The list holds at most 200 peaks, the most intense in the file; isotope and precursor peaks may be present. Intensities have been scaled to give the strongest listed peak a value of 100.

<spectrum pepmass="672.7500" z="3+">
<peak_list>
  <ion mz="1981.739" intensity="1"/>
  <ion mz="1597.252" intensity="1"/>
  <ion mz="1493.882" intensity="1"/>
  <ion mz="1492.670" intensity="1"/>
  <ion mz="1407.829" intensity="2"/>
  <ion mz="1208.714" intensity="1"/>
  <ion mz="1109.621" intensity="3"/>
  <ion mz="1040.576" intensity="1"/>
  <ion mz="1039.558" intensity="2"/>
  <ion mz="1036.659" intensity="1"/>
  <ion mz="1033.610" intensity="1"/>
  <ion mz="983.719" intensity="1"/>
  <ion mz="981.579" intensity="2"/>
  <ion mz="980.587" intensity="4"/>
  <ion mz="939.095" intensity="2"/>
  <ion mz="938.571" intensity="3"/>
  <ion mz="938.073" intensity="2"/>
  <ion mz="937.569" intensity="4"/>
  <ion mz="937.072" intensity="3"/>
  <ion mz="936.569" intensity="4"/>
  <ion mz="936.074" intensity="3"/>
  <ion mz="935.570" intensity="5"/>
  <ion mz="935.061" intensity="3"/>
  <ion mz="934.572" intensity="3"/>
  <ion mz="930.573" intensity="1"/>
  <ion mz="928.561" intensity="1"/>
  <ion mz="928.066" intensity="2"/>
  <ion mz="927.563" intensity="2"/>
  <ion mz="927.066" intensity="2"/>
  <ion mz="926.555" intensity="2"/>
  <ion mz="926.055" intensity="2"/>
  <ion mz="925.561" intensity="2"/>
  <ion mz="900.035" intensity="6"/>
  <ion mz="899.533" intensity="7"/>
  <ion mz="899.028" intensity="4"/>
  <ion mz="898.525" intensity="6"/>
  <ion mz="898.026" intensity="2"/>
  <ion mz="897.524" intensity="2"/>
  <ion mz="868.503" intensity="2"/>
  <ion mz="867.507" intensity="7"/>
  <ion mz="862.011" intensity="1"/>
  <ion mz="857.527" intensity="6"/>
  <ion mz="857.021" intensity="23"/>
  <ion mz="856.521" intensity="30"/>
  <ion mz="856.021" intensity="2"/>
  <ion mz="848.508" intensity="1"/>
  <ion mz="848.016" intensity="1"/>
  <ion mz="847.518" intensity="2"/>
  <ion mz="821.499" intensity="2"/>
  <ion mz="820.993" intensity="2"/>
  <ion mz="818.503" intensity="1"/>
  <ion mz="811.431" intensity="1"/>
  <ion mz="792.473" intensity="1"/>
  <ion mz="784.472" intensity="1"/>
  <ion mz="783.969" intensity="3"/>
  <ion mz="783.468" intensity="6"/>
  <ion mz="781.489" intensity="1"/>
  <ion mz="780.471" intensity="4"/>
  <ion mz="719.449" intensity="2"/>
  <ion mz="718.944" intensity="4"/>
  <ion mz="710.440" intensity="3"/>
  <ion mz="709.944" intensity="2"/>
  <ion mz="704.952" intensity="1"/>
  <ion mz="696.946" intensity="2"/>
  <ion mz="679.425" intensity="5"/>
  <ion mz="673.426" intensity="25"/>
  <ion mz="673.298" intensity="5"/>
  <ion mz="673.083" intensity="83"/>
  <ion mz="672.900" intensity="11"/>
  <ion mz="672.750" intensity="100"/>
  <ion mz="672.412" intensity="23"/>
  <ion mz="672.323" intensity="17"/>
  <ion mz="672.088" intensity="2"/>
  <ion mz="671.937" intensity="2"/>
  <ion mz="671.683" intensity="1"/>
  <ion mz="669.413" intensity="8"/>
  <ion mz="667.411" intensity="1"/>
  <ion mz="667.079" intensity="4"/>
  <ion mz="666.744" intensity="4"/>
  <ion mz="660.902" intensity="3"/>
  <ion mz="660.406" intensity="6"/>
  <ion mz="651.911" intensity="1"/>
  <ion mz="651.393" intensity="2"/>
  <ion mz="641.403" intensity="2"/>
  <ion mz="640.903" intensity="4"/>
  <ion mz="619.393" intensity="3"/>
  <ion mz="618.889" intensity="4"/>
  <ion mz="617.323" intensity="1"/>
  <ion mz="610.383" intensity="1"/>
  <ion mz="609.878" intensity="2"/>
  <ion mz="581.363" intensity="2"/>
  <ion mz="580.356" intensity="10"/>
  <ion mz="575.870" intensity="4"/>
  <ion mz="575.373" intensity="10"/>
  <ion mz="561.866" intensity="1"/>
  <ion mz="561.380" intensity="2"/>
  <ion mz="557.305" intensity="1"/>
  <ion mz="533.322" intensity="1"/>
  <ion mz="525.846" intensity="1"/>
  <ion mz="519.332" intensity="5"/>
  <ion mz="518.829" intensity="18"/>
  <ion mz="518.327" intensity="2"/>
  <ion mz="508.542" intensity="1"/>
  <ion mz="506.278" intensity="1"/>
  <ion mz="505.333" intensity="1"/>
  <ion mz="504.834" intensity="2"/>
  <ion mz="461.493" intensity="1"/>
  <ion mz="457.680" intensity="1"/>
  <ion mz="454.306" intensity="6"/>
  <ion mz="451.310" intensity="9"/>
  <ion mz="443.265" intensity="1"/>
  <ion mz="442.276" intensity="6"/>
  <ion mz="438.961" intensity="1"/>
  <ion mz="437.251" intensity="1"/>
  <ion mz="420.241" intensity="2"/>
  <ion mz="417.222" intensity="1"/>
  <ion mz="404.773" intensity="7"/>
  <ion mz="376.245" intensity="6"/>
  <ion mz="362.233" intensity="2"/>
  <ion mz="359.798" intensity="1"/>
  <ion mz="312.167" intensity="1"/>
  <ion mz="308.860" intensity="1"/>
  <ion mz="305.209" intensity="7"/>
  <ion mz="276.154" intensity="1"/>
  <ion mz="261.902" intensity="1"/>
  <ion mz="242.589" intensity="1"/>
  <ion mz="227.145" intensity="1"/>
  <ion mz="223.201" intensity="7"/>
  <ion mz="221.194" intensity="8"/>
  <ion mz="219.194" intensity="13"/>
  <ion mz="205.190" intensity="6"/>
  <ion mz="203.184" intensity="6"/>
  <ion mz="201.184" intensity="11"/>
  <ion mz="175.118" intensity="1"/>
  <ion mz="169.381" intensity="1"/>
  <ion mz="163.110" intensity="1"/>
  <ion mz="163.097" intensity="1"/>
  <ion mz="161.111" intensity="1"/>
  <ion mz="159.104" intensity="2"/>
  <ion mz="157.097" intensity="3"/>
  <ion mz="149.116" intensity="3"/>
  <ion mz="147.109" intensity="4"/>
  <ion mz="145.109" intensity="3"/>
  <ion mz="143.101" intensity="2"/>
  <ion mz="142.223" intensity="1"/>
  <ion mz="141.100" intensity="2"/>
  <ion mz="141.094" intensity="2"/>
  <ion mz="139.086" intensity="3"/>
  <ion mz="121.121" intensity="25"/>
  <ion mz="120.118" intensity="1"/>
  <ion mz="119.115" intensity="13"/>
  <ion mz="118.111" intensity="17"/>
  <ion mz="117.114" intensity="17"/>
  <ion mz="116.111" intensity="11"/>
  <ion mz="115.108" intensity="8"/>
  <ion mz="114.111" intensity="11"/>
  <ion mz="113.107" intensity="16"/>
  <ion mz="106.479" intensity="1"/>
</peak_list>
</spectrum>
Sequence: (+304.21)-AK(+304.21)VELSTVEK(+304.21)
Reliability: very high
Other candidates: n/a
Modifications: an iTRAQ 8-plex tag on the N-terminus, an iTRAQ 8-plex tag on K2 and an iTRAQ 8-plex tag on K10
Protein: Chaperone protein dnaK (dnaK, A0T0H7)
Species: Phaeodactylum tricornutum
Neutral mass: 2015.228 Da
Annotation: 113.107 -> reporter ion; 114.111 -> reporter ion; 115.108 -> reporter ion; 116.111 -> reporter ion; 117.114 -> reporter ion; 118.111 -> reporter ion; 119.115 -> reporter ion; 120.118 -> reporter ion; 121.121 -> reporter ion; 305.209 -> tag ion; 376.245 -> b1; 404.773 -> b2++; 451.310 -> y1; 454.306 -> b3++; 518.829 -> b4++; 519.332 -> b4++ isotope; 575.373 -> b5++; 575.870 -> b5++ isotope; 580.356 -> y2; 581.363 -> y2 isotope; 609.878 -> b6-H2O++; 610.383 -> b6-H2O++ isotope; 618.889 -> b6++; 619.393 -> b6++ isotope; 660.406 -> b7-H2O++; 660.902 -> b7-H2O++ isotope; 666.744 -> p-H2O+++; 667.079 -> p-H2O+++ isotope; 667.411 -> p-H2O+++ 2nd isotope; 669.413 -> b7++; 672.750 -> p+++; 673.083 -> p+++ isotope; 679.425 -> y3; 709.944 -> b8-H2O++; 710.440 -> b8-NH3++; 718.944 -> b8++; 719.449 -> b8++ isotope; 780.471 -> y4; 783.468 -> b9++; 783.969 -> b9++ isotope; 784.472 -> b9++ 2nd isotope; 820.993 -> y9++; 821.499 -> y9++ isotope; 867.507 -> y5; 868.503 -> y5 isotope; 980.587 -> y6; 1036.659 -> b4; 1109.621 -> y7; 1208.714 -> y8

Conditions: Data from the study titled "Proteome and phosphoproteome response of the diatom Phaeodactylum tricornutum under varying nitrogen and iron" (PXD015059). This one is from Phaeodactylum tricornutum. For digestion, trypsin was used. Source instrument: LTQ Orbitrap Velos.